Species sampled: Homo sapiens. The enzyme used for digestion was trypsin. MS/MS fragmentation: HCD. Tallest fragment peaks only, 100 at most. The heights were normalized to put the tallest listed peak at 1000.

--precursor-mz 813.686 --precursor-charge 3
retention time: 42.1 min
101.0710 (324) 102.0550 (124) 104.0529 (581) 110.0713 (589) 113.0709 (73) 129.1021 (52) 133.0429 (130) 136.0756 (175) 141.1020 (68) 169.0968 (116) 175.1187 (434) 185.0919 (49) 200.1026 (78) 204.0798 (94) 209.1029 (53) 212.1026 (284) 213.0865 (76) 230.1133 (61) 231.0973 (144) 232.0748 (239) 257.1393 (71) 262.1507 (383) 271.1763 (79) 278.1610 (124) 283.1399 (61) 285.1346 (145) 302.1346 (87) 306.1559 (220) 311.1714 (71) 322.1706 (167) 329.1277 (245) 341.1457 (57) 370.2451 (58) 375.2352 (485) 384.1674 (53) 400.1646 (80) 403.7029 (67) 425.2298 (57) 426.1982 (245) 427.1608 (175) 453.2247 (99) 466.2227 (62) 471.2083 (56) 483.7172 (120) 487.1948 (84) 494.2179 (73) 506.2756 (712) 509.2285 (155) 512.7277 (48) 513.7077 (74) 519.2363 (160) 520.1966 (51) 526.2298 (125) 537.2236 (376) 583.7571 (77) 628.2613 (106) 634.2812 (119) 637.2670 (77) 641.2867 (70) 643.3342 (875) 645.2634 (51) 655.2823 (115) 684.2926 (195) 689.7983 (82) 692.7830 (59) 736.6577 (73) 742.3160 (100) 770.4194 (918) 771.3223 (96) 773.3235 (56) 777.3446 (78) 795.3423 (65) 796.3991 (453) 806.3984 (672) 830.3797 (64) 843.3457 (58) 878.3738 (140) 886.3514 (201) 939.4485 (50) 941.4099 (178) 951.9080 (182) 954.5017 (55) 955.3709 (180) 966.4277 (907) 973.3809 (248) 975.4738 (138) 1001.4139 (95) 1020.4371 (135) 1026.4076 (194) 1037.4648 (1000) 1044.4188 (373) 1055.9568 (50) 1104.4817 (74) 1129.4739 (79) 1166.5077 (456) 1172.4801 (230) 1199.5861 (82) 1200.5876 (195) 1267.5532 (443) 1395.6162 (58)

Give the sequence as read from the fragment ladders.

The neutral mass of the precursor (m/z 813.686, 3+) is 2438.036 Da.

Take water plus a proton (19.018) as the start and read the y series from the C-terminus:
y1 175.1187: +156.1009 = R
y2 262.1507: +87.0320 = S
y3 375.2352: +113.0845 = L/I
y4 506.2756: +131.0404 = M
y5 643.3342: +137.0586 = H
y6 806.3984: +163.0642 = Y
y7 966.4277: +160.0293 = C(+57.02)
y8 1037.4648: +71.0371 = A
y9 1166.5077: +129.0429 = E
y10 1267.5532: +101.0455 = T
y11 1395.6162: +128.0630 = Q
Beyond the last y ion, up to the whole peptide (MH+): 1043.43 = an unassigned stretch

Reading the b ions from the N-terminus, with a proton (1.007) as the start:
b2 232.0748: +231.0675 = possibly A + C(+57.02)
b3 329.1277: +97.0529 = P
b4 400.1646: +71.0369 = A
b5 537.2236: +137.0590 = H
b6 684.2926: +147.0690 = F
b7 771.3223: +87.0297 = S
b8 886.3514: +115.0291 = D
b9 973.3809: +87.0295 = S
b10 1044.4188: +71.0379 = A
b11 1172.4801: +128.0613 = Q

The steps fix <231.0675>PAHFSDSAQTEAC[Carbamidomethyl]YHMLSR, where a mass stands for residues that they leave open. L stands for leucine or isoleucine, which have the same mass.

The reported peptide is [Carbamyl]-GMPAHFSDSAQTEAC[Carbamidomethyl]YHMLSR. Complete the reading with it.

231.0675: [Carbamyl]-GM, 231.068 by calculation
The whole peptide comes to 2438.020 Da, against 2438.036 measured.

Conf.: firm
Ions assigned: 1037.46 y8+, 966.43 y7+, 643.33 y5+, 506.28 y4+, 806.40 y6+, 110.07 H immonium, 104.05 M immonium, 375.24 y3+, 1166.51 y9+, 1267.55 y10+, 175.12 y1+, 262.15 y2+, 537.22 b5+, 1044.42 b10+, 101.07 Q immonium, 212.10 QT-H2O internal, 973.38 b9+, 329.13 b3+, 232.07 b2+, 1172.48 b11+, 306.16 PAH internal, 886.35 b8+, 684.29 b6+, 1026.41 b10-H2O+, 951.91 y16++, 955.37 b9-H2O+, 136.08 Y immonium, 322.17 y5++, 519.24 y8++, 509.23 a5+, 285.13 HF internal, 231.10 TE internal, 878.37 y15++, 1020.44 y17++, 133.04 C(cam) immonium, 102.06 E immonium, 483.72 y7++, 634.28 y10++, 169.10 PA internal, 655.28 PAHFSD internal, 628.26 b12-H2O++, 453.22 PAHF internal, 771.32 b7+, 204.08 a2+, 302.13 TEA internal, 487.19 b9++, 689.80 y11-NH3++, 400.16 b4+, 777.34 y13++, 200.10 AQ internal, 583.76 y9++, 637.27 b12++, 213.09 TE-H2O internal, 513.71 b10-H2O++, 1104.48 y19++, 736.66 y19+++, 257.14 HF-CO internal, 141.10 PA-CO internal, 403.70 y6++, 230.11 QT internal, 692.78 b13-H2O++, 1395.62 y11+, 209.10 AH internal, 1055.96 y18++